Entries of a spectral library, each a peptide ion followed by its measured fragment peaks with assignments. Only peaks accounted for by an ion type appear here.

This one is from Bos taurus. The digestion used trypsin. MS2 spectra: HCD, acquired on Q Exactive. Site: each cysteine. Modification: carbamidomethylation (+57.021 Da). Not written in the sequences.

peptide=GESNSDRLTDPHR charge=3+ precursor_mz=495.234
159.077  347 (a2)
175.120  262 (y1)
187.071  268 (b2)
205.119  249 (y3^2+)
409.232  1000 (y3)
489.230  84 (p-H2O^3+)
548.776  162 (y9^2+)
605.794  105 (y10^2+)
649.317  501 (y11^2+)
Confidence: 99%